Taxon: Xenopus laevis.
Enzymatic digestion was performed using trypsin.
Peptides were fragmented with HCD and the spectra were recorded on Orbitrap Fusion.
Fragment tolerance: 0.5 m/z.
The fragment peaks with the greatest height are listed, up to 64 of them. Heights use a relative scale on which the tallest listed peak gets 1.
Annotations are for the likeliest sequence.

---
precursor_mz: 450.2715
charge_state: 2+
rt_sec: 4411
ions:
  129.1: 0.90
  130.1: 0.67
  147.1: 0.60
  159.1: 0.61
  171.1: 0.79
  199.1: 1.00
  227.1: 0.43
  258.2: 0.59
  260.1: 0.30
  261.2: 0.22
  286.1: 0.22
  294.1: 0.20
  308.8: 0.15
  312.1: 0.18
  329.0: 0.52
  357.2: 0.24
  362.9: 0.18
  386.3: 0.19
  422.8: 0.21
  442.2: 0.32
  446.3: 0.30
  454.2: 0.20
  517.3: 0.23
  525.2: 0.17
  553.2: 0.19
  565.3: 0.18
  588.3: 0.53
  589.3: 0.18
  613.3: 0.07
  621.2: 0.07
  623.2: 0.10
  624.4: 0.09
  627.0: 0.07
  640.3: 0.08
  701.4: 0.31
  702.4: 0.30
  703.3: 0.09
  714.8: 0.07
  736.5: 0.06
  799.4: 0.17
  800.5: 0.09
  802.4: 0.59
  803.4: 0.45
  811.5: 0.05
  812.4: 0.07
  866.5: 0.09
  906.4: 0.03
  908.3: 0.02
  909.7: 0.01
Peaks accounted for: y1 +K at 147.1 | y2 +I at 260.1 | y3 +W at 446.3 | y4 +A at 517.3 | y5 +A at 588.3 | y6 +I at 701.4 | y7 +T at 802.4 | b2 +PT at 199.1 | b3 +I at 312.1 | b5 +AA at 454.2 | b6 +W at 640.3 | y1-H2O at 129.1 | b3-H2O at 294.1 | a2 at 171.1 | W immonium at 159.1 | y5 isotope at 589.3
Peptide: PTIAAWIK
Est. probability: 99%
Modifications: none
Molecular formula: C44H70N10O10
Theoretical neutral mass: 898.5276 Da
Precursor error: +0.9 ppm
Share of listed intensity explained: 52%
Cleavages seen: 7 of 7
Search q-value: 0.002
Precursor neutral mass: 898.528 Da
Specificity: one end was not made by the enzyme
Stretches of unproven order: none